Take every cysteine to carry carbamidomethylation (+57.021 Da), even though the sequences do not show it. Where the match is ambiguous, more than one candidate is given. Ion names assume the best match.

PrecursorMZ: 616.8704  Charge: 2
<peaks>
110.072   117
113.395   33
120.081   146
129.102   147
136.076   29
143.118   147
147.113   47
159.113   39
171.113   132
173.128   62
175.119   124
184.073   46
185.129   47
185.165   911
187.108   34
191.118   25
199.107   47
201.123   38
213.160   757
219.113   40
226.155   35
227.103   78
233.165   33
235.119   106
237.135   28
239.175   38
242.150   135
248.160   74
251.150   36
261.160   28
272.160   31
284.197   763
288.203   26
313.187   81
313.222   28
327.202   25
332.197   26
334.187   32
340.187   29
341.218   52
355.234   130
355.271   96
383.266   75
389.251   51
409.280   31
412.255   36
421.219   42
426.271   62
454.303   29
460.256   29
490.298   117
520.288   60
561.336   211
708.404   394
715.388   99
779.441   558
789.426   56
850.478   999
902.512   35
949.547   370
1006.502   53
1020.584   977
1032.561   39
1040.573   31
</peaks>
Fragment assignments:
| m/z | ion |
|---|---|
| 120.081 | F immonium |
| 143.118 | int. AV-CO |
| 171.113 | int. AV |
| 175.119 | y1 |
| 185.129 | int. IA |
| 185.165 | a2 |
| 191.118 | int. AF-CO |
| 213.160 | b2 |
| 219.113 | int. AF |
| 242.150 | int. AVA |
| 284.197 | b3 |
| 288.203 | y2 |
| 313.187 | int. AVAA |
| 355.234 | int. IAVA |
| 355.271 | a4 |
| 383.266 | b4 |
| 389.251 | y3 |
| 454.303 | b5 |
| 490.298 | y4 |
| 561.336 | y5 |
| 708.404 | y6 |
| 779.441 | y7 |
| 850.478 | y8 |
| 949.547 | y9 |
| 1020.584 | y10 |
Putative peptide: VIAVAAFATTLR
Match confidence: secure, 99%
Close rivals: none
Modified residues: none
Molecular formula: C57H97N15O15
Calculated mass: 1231.7289 Da
Precursor error: -2.1 ppm
Share of listed intensity explained: 80%
Bond coverage: 10 of 11
Protein's organism: Phaffia rhodozyma
Order taken from the database: V1-I2

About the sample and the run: The origin of the sample is Phaffia rhodozyma. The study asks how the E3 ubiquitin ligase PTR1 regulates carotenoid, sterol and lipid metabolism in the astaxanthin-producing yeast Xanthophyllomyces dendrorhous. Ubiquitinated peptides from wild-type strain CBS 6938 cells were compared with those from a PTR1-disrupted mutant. Sample details: strain: CBS 6938; genotype: wild type; material: cells; time: 12 h culture; extract: K-ε-GG ubiquitin remnant peptide enrichment. Digested with trypsin. Measured on Q Exactive HF-X (HCD).